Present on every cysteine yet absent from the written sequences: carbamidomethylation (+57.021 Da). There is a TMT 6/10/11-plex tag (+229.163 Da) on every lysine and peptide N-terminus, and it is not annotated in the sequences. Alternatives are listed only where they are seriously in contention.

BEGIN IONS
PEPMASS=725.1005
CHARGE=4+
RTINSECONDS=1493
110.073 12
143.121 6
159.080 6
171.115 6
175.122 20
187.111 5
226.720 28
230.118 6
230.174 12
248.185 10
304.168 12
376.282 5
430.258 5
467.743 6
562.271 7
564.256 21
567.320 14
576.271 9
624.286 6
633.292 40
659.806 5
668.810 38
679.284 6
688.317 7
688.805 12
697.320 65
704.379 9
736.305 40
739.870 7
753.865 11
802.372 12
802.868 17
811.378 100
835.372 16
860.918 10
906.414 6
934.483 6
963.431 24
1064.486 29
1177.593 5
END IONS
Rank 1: AEHHTEGCNAGIDVITGAVGDMEER - 99%
Calculated mass: 2896.3283 Da | Error: +15.4 ppm | Intensity explained: 90% | Bond coverage: 20 of 24 | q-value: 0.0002 | From protein: T-complex protein 1 subunit beta (CCT2, Q940P8) | Location: 462-486 | Species: Arabidopsis thaliana | Precursor neutral mass: 2896.373 Da
Peak identities: immonium H (110.073) | int. GI-CO (143.121) | int. TG (159.080) | int. GI (171.115) | y1 (175.122) | int. TGA (230.118) | intact tag (230.174) | y2 (304.168) | b2 (430.258) | b6++ (467.743) | y4 (564.256) | b3 (567.320) | b8++ (576.271) | b9-H2O++ (624.286) | b9++ (633.292) | b10-H2O++ (659.806) | b10++ (668.810) | y5 (679.284) | b11-H2O++ (688.317) | b11-NH3++ (688.805) | b11++ (697.320) | b4 (704.379) | y6 (736.305) | b12++ (753.865) | b13-H2O++ (802.372) | b13-NH3++ (802.868) | b13++ (811.378) | y7 (835.372) | b14++ (860.918) | y8 (906.414) | b6 (934.483) | y9 (963.431) | y10 (1064.486)

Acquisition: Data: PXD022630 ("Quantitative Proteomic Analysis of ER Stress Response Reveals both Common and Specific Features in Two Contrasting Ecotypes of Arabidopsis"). organism=Arabidopsis thaliana. Conditions of this sample: material: whole seedlings. Protease for the digest: trypsin. The mass spectrometer used was Q Exactive, with HCD as the fragmentation method.